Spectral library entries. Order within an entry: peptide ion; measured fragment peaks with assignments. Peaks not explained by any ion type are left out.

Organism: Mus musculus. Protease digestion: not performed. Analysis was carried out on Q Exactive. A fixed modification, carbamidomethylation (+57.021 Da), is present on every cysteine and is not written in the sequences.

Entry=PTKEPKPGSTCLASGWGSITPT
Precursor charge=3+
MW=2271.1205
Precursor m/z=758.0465
mass/charge,relative abundance,label
159.091,9,immonium W
171.112,5,a2
199.107,10,b2
215.138,2,internal-IT
217.118,100,y2
226.154,6,internal-PK
300.155,2,y3-H2O
318.165,15,y3
327.201,3,b3
359.191,2,internal-TKE
438.233,2,b4-H2O
456.244,7,b4
681.396,3,b6
727.868,2,b14²⁺
1028.509,4,b20²⁺
1494.724,2,b15-NH3
1511.745,13,b15
1669.836,7,a16
1697.823,15,b16
1754.845,15,b17
1823.866,29,b18-H2O
1841.872,32,b18
1936.957,13,b19-H2O
1954.964,25,b19
2038.009,15,b20-H2O
2056.010,79,b20
//
Confidence in the match: probable

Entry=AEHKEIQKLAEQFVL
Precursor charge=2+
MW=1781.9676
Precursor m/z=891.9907
mass/charge,relative abundance,label
101.070,6,immonium Q
102.055,5,immonium E
110.071,20,immonium H
120.081,16,immonium F
173.093,5,a2
201.087,4,b2
219.150,4,internal-FV-CO
240.097,5,internal-EQ-H2O
247.144,8,internal-FV
258.109,6,internal-EQ
266.160,6,internal-HK
276.135,6,internal-QF
320.134,7,b3-H2O
329.146,7,internal-AEQ
338.145,19,b3
466.240,12,b4
476.214,5,internal-AEQF
539.306,6,b9²⁺
574.826,5,b10²⁺
595.281,16,b5
639.343,5,b11²⁺
708.365,21,b6
791.951,5,y13²⁺
817.442,7,b14-H2O²⁺
817.932,10,b14-NH3²⁺
836.423,20,b7
883.479,11,parent-NH3²⁺
964.514,7,b8
1058.572,5,y9-NH3
1077.609,9,b9
1148.644,12,b10
1277.669,10,b11
1388.715,10,b12-NH3
1405.732,43,b12
1534.788,12,b13-H2O
1535.791,15,b13-NH3
1552.810,72,b13
1623.873,18,a14
1651.874,100,b14
//
Confidence in the match: confident

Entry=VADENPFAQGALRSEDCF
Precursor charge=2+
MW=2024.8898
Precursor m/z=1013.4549
mass/charge,relative abundance,label
102.055,2,immonium E
120.081,5,immonium F
133.043,3,immonium C(cam)
143.118,4,a2
171.112,6,b2
187.070,2,internal-AD
217.082,2,internal-SE
217.134,4,internal-PF-CO
244.092,5,internal-EN
245.076,6,internal-DE
245.128,5,internal-PF
276.065,6,internal-DC
286.139,10,b3
316.113,2,internal-ADE
316.164,3,internal-PFA
326.116,7,y2
359.120,11,internal-DEN
415.181,6,b4
430.154,5,internal-ADEN
441.143,3,y3
444.222,5,internal-PFAQ
501.230,3,a5
512.195,7,b5-NH3
529.224,13,b5
609.246,4,b6-NH3
626.274,2,b6
756.318,5,b7-NH3
813.316,15,y6
827.357,3,b8-NH3
844.376,5,b8
926.402,9,y7
972.445,4,b9
997.437,7,y8
1054.459,46,y9
1165.499,7,y10-NH3
1182.516,28,y10
1253.555,33,y11
1369.680,2,b13
1400.630,5,y12
1497.673,100,y13
//
Confidence in the match: confident